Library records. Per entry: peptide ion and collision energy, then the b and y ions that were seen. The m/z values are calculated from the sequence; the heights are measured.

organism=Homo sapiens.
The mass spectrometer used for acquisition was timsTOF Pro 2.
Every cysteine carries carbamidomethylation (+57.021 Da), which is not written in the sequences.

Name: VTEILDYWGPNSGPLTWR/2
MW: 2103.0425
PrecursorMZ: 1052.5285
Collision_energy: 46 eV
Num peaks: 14
330.166 342 b3
361.198 282 y2
443.250 999 b4
462.246 610 y3
556.334 181 b5
729.404 664 y6
834.424 570 b7
930.479 409 y8
1020.504 342 b8
1027.532 67 y9
1077.525 302 b9
1084.553 275 y10
1270.633 429 y11
1548.723 456 y13

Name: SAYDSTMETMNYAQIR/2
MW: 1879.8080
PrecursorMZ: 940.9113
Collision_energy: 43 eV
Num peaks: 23
288.203 334 y2
322.140 429 b3
416.262 418 y3
437.167 458 b4
487.299 414 y4
524.199 450 b5
625.246 229 b6
650.362 291 y5
756.287 381 b7
764.405 868 y6
885.329 330 b8
895.445 305 y7
986.377 360 b9
996.493 999 y8
1117.418 105 b10
1125.536 981 y9
1231.461 145 b11
1256.576 222 y10
1357.624 229 y11
1394.524 218 b12
1444.656 327 y12
1559.683 185 y13
1593.620 196 b14

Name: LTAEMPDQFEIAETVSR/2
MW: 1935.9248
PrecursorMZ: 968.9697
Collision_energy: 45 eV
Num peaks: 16
415.219 653 b4
462.267 131 y4
546.259 242 b5
591.310 712 y5
662.347 464 y6
775.431 470 y7
904.473 999 y8
1033.466 170 b9
1051.542 405 y9
1162.509 307 b10
1179.600 196 y10
1275.593 313 b11
1294.627 248 y11
1346.630 118 b12
1391.680 320 y12
1522.721 353 y13

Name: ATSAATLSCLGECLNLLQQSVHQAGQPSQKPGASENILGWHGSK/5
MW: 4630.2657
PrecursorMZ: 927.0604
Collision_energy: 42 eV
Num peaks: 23
331.161 999 b4
392.709 584 y7^2
402.198 283 b5
428.225 496 y4
503.246 591 b6
614.305 515 y5
616.330 402 b7
671.326 521 y6
703.362 352 b8
726.865 440 y14^2
784.410 57 y7
854.942 584 y16^2
863.393 591 b9
946.984 390 y18^2
976.477 440 b10
1033.498 823 b11
1075.043 427 y21^2
1139.072 276 y22^2
1140.580 276 y10
1162.541 295 b12
1322.572 276 b13
1452.723 415 y14
1485.252 490 y28^2

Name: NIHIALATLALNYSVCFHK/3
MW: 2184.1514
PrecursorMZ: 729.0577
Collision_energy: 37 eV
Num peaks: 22
365.193 831 b3
417.745 518 b8^2
478.277 481 b4
509.806 602 b10^2
549.314 319 b5
584.284 475 y9^2
662.398 397 b6
676.345 217 y11^2
690.339 415 y5
733.436 512 b7
748.417 307 b14^2
777.371 999 y6
834.483 433 b8
940.435 500 y7
947.567 199 b9
979.519 421 y17^2
1018.604 385 b10
1054.477 523 y8
1167.562 415 y9
1238.599 54 y10
1245.731 241 b12
1351.683 114 y11

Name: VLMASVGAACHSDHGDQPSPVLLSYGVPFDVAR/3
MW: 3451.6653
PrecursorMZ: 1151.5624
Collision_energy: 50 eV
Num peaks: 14
704.373 386 y6
729.396 490 b8
766.927 754 y14^2
858.970 481 y16^2
860.462 820 y8
868.878 85 b17^2
1023.526 575 y9
1058.981 537 b21^2
1097.523 339 b11
1110.558 85 y10
1115.523 999 b22^2
1215.581 990 b24^2
1223.642 311 y11
1336.726 603 y12